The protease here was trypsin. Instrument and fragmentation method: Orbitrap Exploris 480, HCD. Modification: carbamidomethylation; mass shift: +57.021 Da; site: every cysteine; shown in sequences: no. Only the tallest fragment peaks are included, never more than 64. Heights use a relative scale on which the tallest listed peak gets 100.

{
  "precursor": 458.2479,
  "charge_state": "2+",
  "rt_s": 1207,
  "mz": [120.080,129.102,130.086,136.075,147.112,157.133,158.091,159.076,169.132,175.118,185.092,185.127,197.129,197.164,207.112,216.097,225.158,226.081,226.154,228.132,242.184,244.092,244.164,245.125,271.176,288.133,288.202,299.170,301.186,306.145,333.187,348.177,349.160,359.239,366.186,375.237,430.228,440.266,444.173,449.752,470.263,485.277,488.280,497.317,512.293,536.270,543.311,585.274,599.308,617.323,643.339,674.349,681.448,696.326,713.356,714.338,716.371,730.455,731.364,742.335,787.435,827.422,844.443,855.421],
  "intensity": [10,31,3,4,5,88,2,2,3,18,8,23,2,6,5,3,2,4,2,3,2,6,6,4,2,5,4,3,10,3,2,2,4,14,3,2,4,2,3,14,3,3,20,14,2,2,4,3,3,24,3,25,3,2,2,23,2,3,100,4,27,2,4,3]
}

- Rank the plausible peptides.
    ALNEEALR 0.99

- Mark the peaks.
  157.133 a2+; 158.091 y1-NH3+; 175.118 y1+; 185.127 b2+; 216.097 int NE-CO; 226.081 int NE-H2O; 228.132 int LN; 244.092 int NE; 271.176 a3+; 288.202 y2+; 299.170 b3+; 359.239 y3+; 366.186 y6++; 444.173 int NEEA; 488.280 y4+; 599.308 y5-H2O+; 617.323 y5+; 713.356 y6-H2O+; 714.338 y6-NH3+; 731.364 y6+; 827.422 y7-NH3+; 844.443 y7+